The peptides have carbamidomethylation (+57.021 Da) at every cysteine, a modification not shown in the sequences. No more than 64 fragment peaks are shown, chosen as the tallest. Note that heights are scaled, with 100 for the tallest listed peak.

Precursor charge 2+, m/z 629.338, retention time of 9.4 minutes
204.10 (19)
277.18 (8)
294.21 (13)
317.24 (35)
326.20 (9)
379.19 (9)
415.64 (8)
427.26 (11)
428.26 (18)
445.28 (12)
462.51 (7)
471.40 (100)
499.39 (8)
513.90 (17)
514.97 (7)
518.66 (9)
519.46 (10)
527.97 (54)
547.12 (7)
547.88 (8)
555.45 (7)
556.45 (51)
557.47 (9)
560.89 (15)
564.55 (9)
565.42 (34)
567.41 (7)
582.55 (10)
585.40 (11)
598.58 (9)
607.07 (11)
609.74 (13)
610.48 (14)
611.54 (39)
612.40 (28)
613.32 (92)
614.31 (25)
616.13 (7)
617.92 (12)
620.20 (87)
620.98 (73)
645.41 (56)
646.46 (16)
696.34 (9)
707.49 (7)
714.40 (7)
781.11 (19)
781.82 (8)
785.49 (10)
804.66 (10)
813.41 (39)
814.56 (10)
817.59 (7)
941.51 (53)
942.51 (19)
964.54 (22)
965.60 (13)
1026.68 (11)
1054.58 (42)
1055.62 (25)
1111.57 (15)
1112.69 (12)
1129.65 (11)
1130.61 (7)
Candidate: HRFGDTVQLGK (0.99)
Modified residues: none
Calculated mass: 1256.6626 Da
Intensity explained: 65%
Cleavages seen: 9 of 10
Protein: Uncharacterized protein (Tb04.1D20.370, Q57Y20)
Protein positions: 343-353
Taxon: Trypanosoma brucei
Measured neutral mass: 1256.661 Da
Labelled peaks: y2 = 204.10; y3 = 317.24; y4 = 445.28; y6 = 645.41; y8 = 817.59; y9 = 964.54; y10²⁺ = 560.89; b2 = 294.21; b5 = 613.32; b6 = 714.40; b7 = 813.41; b8 = 941.51; b8²⁺ = 471.40; b9 = 1054.58; b9²⁺ = 527.97; b10 = 1111.57; b10²⁺ = 556.45; y4-H2O = 427.26; y4-NH3 = 428.26; b2-NH3 = 277.18; b6-H2O = 696.34; precursor-H2O²⁺ = 620.20; b5 M+1 = 614.31; y6 M+1 = 646.46; b7 M+1 = 814.56; b8 M+1 = 942.51; y9 M+1 = 965.60; b9 M+1 = 1055.62; b10 M+1 = 1112.69

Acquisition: Sample source (organism): Trypanosoma brucei brucei TREU927. Experimental condition: strain: TREU927; material: affinity-purified mitoribosomal small subunit assembly intermediate. Proteins were proteolysed with trypsin. Analysis was carried out on LTQ Orbitrap Elite. Fragment m/z values are accurate only to about 0.5.